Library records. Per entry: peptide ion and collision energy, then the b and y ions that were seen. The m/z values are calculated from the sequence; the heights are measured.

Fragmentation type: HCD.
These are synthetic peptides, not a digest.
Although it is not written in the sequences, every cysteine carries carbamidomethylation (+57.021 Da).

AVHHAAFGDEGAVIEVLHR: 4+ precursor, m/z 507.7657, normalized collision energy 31
- 156.59 / 2 (y2^2+)
- 171.11 / 9 (b2)
- 175.12 / 25 (y1)
- 213.13 / 3 (y3^2+)
- 223.12 / 1 (b4^2+)
- 258.64 / 14 (b5^2+)
- 262.67 / 5 (y4^2+)
- 294.16 / 18 (b6^2+)
- 308.17 / 8 (b3)
- 312.18 / 28 (y2)
- 327.19 / 5 (y5^2+)
- 367.69 / 7 (b7^2+)
- 383.73 / 24 (y6^2+)
- 396.20 / 6 (b8^2+)
- 425.26 / 46 (y3)
- 433.27 / 11 (y7^2+)
- 445.23 / 14 (b4)
- 453.71 / 33 (b9^2+)
- 468.78 / 5 (y8^2+)
- 481.25 / 3 (y13^3+)
- 497.30 / 17 (y9^2+)
- 516.27 / 22 (b5)
- 518.24 / 16 (b10^2+)
- 524.33 / 56 (y4)
- 546.75 / 87 (b11^2+)
- 561.82 / 7 (y10^2+)
- 582.27 / 62 (b12^2+)
- 587.30 / 41 (b6)
- 619.33 / 5 (y11^2+)
- 619.98 / 3 (y17^3+)
- 631.80 / 18 (b13^2+)
- 647.84 / 15 (y12^2+)
- 653.37 / 100 (y5)
- 688.34 / 2 (b14^2+)
- 721.38 / 5 (y13^2+)
- 734.37 / 8 (b7)
- 752.86 / 2 (b15^2+)
- 766.46 / 70 (y6)
- 791.39 / 5 (b8)
- 792.41 / 3 (y15^2+)
- 865.53 / 17 (y7)
- 906.42 / 7 (b9)
- 936.56 / 4 (y8)
- 1092.49 / 8 (b11)
- 1163.52 / 12 (b12)
- 1262.59 / 3 (b13)

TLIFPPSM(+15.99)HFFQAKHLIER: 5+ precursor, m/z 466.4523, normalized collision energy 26
- 175.12 / 7 (y1)
- 215.14 / 42 (b2)
- 328.22 / 16 (b3)
- 334.20 / 19 (y5^2+)
- 417.25 / 7 (y3)
- 433.76 / 2 (y7^2+)
- 475.29 / 6 (b4)
- 475.93 / 6 (y11^3+)
- 497.79 / 2 (y8^2+)
- 524.94 / 1 (y12^3+)
- 530.33 / 9 (y4)
- 553.95 / 11 (y13^3+)
- 554.62 / 5 (b14^3+)
- 571.33 / 9 (y9^2+)
- 586.30 / 73 (y14^3+)
- 594.30 / 2 (b10^2+)
- 618.65 / 100 (y15^3+)
- 644.86 / 6 (y10^2+)
- 667.39 / 16 (y5)
- 667.68 / 6 (y16^3+)
- 669.40 / 1 (b6)
- 713.39 / 6 (y11^2+)
- 795.48 / 2 (y6)
- 830.42 / 2 (y13^2+)
- 831.43 / 1 (b14^2+)
- 866.52 / 1 (y7)
- 878.95 / 9 (y14^2+)

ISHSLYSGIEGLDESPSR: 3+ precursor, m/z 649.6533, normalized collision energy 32
- 175.12 / 12 (y1)
- 180.11 / 2 (y3^2+)
- 201.12 / 9 (b2)
- 338.18 / 6 (b3)
- 345.66 / 2 (y6^2+)
- 359.20 / 31 (y3)
- 402.20 / 2 (y7^2+)
- 423.21 / 2 (b8^2+)
- 425.21 / 9 (b4)
- 446.24 / 47 (y4)
- 538.30 / 12 (b5)
- 544.27 / 5 (b10^2+)
- 572.79 / 3 (b11^2+)
- 575.28 / 52 (y5)
- 690.31 / 100 (y6)
- 701.36 / 15 (b6)
- 788.39 / 5 (b7)
- 803.39 / 19 (y7)
- 843.40 / 4 (b16^2+)
- 845.42 / 49 (b8)
- 860.41 / 68 (y8)
- 958.50 / 18 (b9)
- 989.45 / 33 (y9)
- 1087.54 / 8 (b10)
- 1102.54 / 2 (y10)
- 1144.56 / 18 (b11)

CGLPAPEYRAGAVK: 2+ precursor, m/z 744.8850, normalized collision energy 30
- 147.11 / 8 (y1)
- 218.06 / 45 (b2)
- 246.18 / 4 (y2)
- 331.14 / 59 (b3)
- 428.20 / 4 (b4)
- 495.77 / 32 (y9^2+)
- 499.23 / 10 (b5)
- 531.29 / 6 (y10^2+)
- 579.82 / 79 (y11^2+)
- 636.36 / 9 (y12^2+)
- 671.83 / 1 (b13^2+)
- 764.44 / 7 (y7)
- 893.48 / 1 (y8)
- 990.54 / 48 (y9)
- 1061.57 / 10 (y10)
- 1158.63 / 100 (y11)
- 1243.59 / 3 (b12)
- 1342.66 / 4 (b13)

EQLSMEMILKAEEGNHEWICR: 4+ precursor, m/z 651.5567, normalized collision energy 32
- 175.12 / 22 (y1)
- 258.11 / 33 (b2)
- 335.15 / 14 (y2)
- 371.19 / 4 (b3)
- 448.23 / 17 (y3)
- 450.71 / 22 (y6^2+)
- 507.73 / 4 (y7^2+)
- 510.24 / 10 (y12^3+)
- 536.24 / 16 (y8^2+)
- 547.93 / 7 (y13^3+)
- 585.63 / 7 (y14^3+)
- 600.76 / 17 (y9^2+)
- 629.31 / 30 (y15^3+)
- 634.31 / 61 (y4)
- 665.29 / 13 (y10^2+)
- 672.32 / 43 (y16^3+)
- 700.80 / 61 (y11^2+)
- 716.00 / 36 (y17^3+)
- 745.01 / 100 (y18^3+)
- 763.36 / 39 (y5)
- 764.85 / 70 (y12^2+)
- 782.71 / 35 (y19^3+)
- 821.39 / 84 (y13^2+)
- 877.94 / 35 (y14^2+)
- 900.41 / 12 (y6)
- 943.46 / 30 (y15^2+)
- 1007.98 / 28 (y16^2+)
- 1071.48 / 12 (y8)
- 1073.50 / 7 (y17^2+)
- 1117.01 / 6 (y18^2+)
- 1200.52 / 9 (y9)
- 1329.56 / 9 (y10)
- 1400.60 / 13 (y11)
- 1528.70 / 3 (y12)